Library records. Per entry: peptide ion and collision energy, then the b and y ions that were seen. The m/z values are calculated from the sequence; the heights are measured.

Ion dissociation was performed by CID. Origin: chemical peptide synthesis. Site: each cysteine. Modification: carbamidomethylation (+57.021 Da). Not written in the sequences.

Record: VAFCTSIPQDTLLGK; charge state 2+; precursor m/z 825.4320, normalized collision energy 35
- 317.218|1 (y3)
- 318.181|1 (b3)
- 430.302|1 (y4)
- 436.248|1 (y8^2+)
- 478.212|1 (b4)
- 492.790|1 (y9^2+)
- 531.350|2 (y5)
- 536.306|1 (y10^2+)
- 579.260|1 (b5)
- 586.830|1 (y11^2+)
- 646.377|1 (y6)
- 666.292|3 (b6)
- 666.845|3 (y12^2+)
- 740.379|9 (y13^2+)
- 774.436|1 (y7)
- 775.898|1 (y14^2+)
- 779.376|16 (b7)
- 871.488|100 (y8)
- 876.428|1 (b8)
- 984.572|9 (y9)
- 1004.487|1 (b9)
- 1071.604|10 (y10)
- 1119.514|1 (b10)
- 1172.652|7 (y11)
- 1220.562|1 (b11)
- 1332.683|2 (y12)
- 1333.646|2 (b12)
- 1446.730|2 (b13)
- 1479.751|1 (y13)
- 1503.751|1 (b14)
- 1550.788|1 (y14)

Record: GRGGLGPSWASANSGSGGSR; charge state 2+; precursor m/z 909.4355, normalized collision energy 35
- 262.151|1 (y2)
- 271.151|2 (b3)
- 319.172|1 (y3)
- 328.173|4 (b4)
- 376.194|6 (y4)
- 440.199|2 (y10^2+)
- 441.257|10 (b5)
- 463.226|6 (y5)
- 470.243|4 (b10^2+)
- 498.278|16 (b6)
- 520.247|12 (y6)
- 549.278|2 (b12^2+)
- 568.758|3 (y12^2+)
- 595.331|4 (b7)
- 607.279|23 (y7)
- 612.274|2 (y13^2+)
- 649.815|4 (b14^2+)
- 660.800|12 (y14^2+)
- 678.326|2 (b15^2+)
- 682.363|12 (b8)
- 689.311|13 (y15^2+)
- 721.322|23 (y8)
- 750.353|1 (b17^2+)
- 774.363|100 (y17^2+)
- 778.864|6 (b18^2+)
- 792.359|30 (y9)
- 822.380|8 (b19^2+)
- 868.442|36 (b9)
- 879.391|71 (y10)
- 880.925|22 (y19^2+)
- 939.480|28 (b10)
- 950.429|58 (y11)
- 1026.512|20 (b11)
- 1097.549|14 (b12)
- 1136.508|34 (y12)
- 1211.592|24 (b13)
- 1223.540|12 (y13)
- 1298.624|9 (b14)
- 1320.593|36 (y14)
- 1355.645|6 (b15)
- 1377.614|30 (y15)
- 1442.677|9 (b16)
- 1490.698|2 (y16)
- 1499.699|2 (b17)
- 1547.720|4 (y17)
- 1556.720|8 (b18)
- 1604.741|31 (y18)
- 1643.752|15 (b19)

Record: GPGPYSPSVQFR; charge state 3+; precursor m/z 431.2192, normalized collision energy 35
- 155.081|5 (b2)
- 161.597|1 (y2^2+)
- 175.119|4 (y1)
- 212.103|3 (b3)
- 225.627|13 (y3^2+)
- 275.161|19 (y4^2+)
- 318.677|7 (y5^2+)
- 322.187|29 (y2)
- 367.203|2 (y6^2+)
- 410.719|4 (y7^2+)
- 450.246|100 (y3)
- 472.219|4 (b5)
- 492.251|5 (y8^2+)
- 549.314|14 (y4)
- 559.251|23 (b6)
- 569.288|9 (y10^2+)
- 617.814|1 (y11^2+)
- 636.346|16 (y5)
- 656.304|8 (b7)
- 733.399|1 (y6)
- 743.336|1 (b8)
- 842.404|1 (b9)
- 983.495|1 (y8)

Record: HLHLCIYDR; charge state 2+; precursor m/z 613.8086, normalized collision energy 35
- 175.119|2 (y1)
- 251.150|36 (b2)
- 290.146|1 (y2)
- 331.166|3 (b5^2+)
- 388.209|3 (b3)
- 420.208|1 (y6^2+)
- 453.209|3 (y3)
- 469.239|1 (b7^2+)
- 488.737|35 (y7^2+)
- 501.293|11 (b4)
- 526.753|4 (b8^2+)
- 545.279|27 (y8^2+)
- 566.293|9 (y4)
- 661.324|2 (b5)
- 726.324|19 (y5)
- 774.408|3 (b6)
- 839.408|31 (y6)
- 937.471|2 (b7)
- 976.467|100 (y7)
- 1052.498|11 (b8)
- 1089.551|5 (y8)

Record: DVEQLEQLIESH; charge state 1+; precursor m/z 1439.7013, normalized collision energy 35
- 472.204|4 (b4)
- 485.235|5 (y4)
- 585.288|16 (b5)
- 598.320|12 (y5)
- 714.330|18 (b6)
- 726.378|10 (y6)
- 842.389|22 (b7)
- 855.421|11 (y7)
- 955.473|100 (b8)
- 968.505|8 (y8)
- 1068.557|53 (b9)
- 1096.563|7 (y9)
- 1197.600|27 (b10)
- 1225.606|9 (y10)
- 1284.632|20 (b11)
- 1324.674|24 (y11)

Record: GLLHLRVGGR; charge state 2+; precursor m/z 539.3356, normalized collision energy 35
- 171.113|4 (b2)
- 175.119|19 (y1)
- 232.140|6 (y2)
- 284.197|4 (b3)
- 289.162|11 (y3)
- 329.211|5 (y6^2+)
- 345.724|3 (b6^2+)
- 388.230|40 (y4)
- 395.258|3 (b7^2+)
- 397.741|35 (y7^2+)
- 421.256|31 (b4)
- 423.769|8 (b8^2+)
- 452.280|9 (b9^2+)
- 454.283|40 (y8^2+)
- 510.825|100 (y9^2+)
- 534.340|16 (b5)
- 544.331|2 (y5)
- 657.415|16 (y6)
- 690.441|23 (b6)
- 789.509|10 (b7)
- 794.474|8 (y7)
- 846.531|7 (b8)
- 903.552|29 (b9)
- 907.558|1 (y8)
- 1020.643|1 (y9)

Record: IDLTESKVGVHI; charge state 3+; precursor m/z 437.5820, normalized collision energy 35
- 132.102|2 (y1)
- 213.129|1 (y4^2+)
- 229.118|12 (b2)
- 262.663|1 (y5^2+)
- 269.161|1 (y2)
- 326.711|1 (y6^2+)
- 342.202|1 (b3)
- 368.229|1 (y3)
- 370.227|13 (y7^2+)
- 394.213|4 (b7^2+)
- 425.251|3 (y4)
- 434.748|1 (y8^2+)
- 443.250|1 (b4)
- 443.748|1 (b8^2+)
- 472.258|1 (b9^2+)
- 485.272|18 (y9^2+)
- 521.793|1 (b10^2+)
- 524.319|3 (y5)
- 541.814|100 (y10^2+)
- 572.293|1 (b5)
- 590.322|19 (b11^2+)
- 599.327|77 (y11^2+)
- 652.414|1 (y6)
- 659.325|1 (b6)
- 739.446|1 (y7)
- 787.420|1 (b7)
- 868.489|1 (y8)
- 886.488|1 (b8)
- 943.509|1 (b9)
- 969.536|1 (y9)
- 1042.578|1 (b10)

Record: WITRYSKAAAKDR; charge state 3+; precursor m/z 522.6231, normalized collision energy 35
- 175.119|38 (y1)
- 245.143|8 (y4^2+)
- 279.163|1 (b4^2+)
- 280.661|15 (y5^2+)
- 290.146|11 (y2)
- 300.171|8 (b2)
- 316.180|44 (y6^2+)
- 380.227|7 (y7^2+)
- 401.218|8 (b3)
- 404.211|5 (b6^2+)
- 418.241|32 (y3)
- 423.743|2 (y8^2+)
- 468.259|16 (b7^2+)
- 489.278|82 (y4)
- 503.777|61 (b8^2+)
- 505.275|31 (y9^2+)
- 539.296|12 (b9^2+)
- 557.319|7 (b4)
- 560.315|79 (y5)
- 583.325|7 (y10^2+)
- 631.352|81 (y6)
- 633.849|100 (y11^2+)
- 638.862|14 (b11^2+)
- 690.391|53 (y12^2+)
- 696.375|54 (b12^2+)
- 720.383|9 (b5)
- 759.447|5 (y7)
- 807.415|15 (b6)
- 846.479|2 (y8)
- 935.510|26 (b7)
- 1006.547|4 (b8)
- 1009.543|1 (y9)
- 1077.584|1 (b9)
- 1148.621|1 (b10)

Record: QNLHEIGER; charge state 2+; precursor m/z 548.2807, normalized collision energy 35
- 175.119|13 (y1)
- 243.109|37 (b2)
- 247.130|2 (b4^2+)
- 302.158|1 (y5^2+)
- 304.162|4 (y2)
- 356.193|8 (b3)
- 361.183|17 (y3)
- 370.688|12 (y6^2+)
- 427.230|26 (y7^2+)
- 461.225|10 (b8^2+)
- 474.267|23 (y4)
- 484.251|20 (y8^2+)
- 493.252|9 (b4)
- 603.310|21 (y5)
- 622.294|6 (b5)
- 735.378|7 (b6)
- 740.369|21 (y6)
- 792.400|1 (b7)
- 853.453|100 (y7)
- 921.442|14 (b8)
- 967.496|4 (y8)

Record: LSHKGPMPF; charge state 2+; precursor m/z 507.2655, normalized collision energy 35
- 166.086|1 (y1)
- 201.123|2 (b2)
- 262.153|1 (b5^2+)
- 263.139|50 (y2)
- 310.679|1 (b6^2+)
- 338.182|5 (b3)
- 338.678|1 (y6^2+)
- 376.200|1 (b7^2+)
- 394.180|2 (y3)
- 407.207|100 (y7^2+)
- 424.726|19 (b8^2+)
- 450.723|37 (y8^2+)
- 466.277|6 (b4)
- 491.232|2 (y4)
- 523.299|1 (b5)
- 548.254|5 (y5)
- 620.352|1 (b6)
- 676.349|13 (y6)
- 751.392|53 (b7)
- 813.408|9 (y7)
- 848.445|1 (b8)
- 900.440|1 (y8)